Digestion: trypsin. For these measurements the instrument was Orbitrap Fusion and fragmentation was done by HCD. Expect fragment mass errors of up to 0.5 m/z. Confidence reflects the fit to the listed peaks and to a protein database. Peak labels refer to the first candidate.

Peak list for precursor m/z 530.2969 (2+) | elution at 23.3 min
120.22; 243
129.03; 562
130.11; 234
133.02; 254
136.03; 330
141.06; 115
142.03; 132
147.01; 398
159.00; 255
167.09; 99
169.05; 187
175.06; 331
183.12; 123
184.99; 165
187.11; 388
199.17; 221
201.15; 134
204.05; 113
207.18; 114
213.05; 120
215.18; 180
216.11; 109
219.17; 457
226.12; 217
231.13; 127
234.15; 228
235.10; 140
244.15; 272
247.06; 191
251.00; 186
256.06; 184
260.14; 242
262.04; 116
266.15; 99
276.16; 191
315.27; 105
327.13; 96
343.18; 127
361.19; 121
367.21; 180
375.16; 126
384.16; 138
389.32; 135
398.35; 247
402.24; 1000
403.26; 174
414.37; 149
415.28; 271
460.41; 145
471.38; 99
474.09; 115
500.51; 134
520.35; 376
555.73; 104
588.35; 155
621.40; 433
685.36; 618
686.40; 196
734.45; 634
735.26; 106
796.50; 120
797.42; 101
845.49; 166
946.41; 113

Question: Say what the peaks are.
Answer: 147.01 y1, 234.15 y2, 402.24 y4, 588.35 y6, 685.36 y7, 343.18 y7^2, 247.06 b2, 375.16 b3, 129.03 y1-H2O, 384.16 y4-H2O, 219.17 a2, 403.26 y4+i, 686.40 y7+i

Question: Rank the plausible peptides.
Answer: VFQPSVPASK
Est. probability: 99%

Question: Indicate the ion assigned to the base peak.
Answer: What appears at m/z 402.24 is y4, namely the last 4 residues (PASK), charge 1+.